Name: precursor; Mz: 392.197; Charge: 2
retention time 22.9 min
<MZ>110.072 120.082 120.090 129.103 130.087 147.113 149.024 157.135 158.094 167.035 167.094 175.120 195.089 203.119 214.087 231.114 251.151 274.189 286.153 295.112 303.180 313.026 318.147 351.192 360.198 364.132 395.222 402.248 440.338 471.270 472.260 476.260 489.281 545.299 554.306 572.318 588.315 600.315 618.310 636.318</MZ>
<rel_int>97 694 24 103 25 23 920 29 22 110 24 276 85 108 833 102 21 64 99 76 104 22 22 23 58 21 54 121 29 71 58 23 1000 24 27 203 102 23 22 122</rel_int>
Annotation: 175.120 = y1 +R | 303.180 = y2 +Q | 402.248 = y3 +V | 489.281 = y4 +S | 636.318 = y5 +M[+15.9949] | 295.112 = b2 +FM[+15.9949] | 158.094 = y1-17 | 286.153 = y2-17 | 471.270 = y4-18 | 472.260 = y4-17 | 572.318 = y5-64 | 618.310 = y5-18 | 231.114 = b2-64 | 318.147 = b3-64 | 364.132 = b3-18 | 360.198 = p-64^2 | 120.082 = immonium F
Assignment: FM[+15.9949]SVQR (high, 99%)
Explained intensity: 52% | Backbone bonds with an ion: 5 of 5 | Organism: Homo sapiens | Order taken from the database: none

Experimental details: Species of origin: Homo sapiens. For digestion, trypsin was used. Ion dissociation was performed by HCD.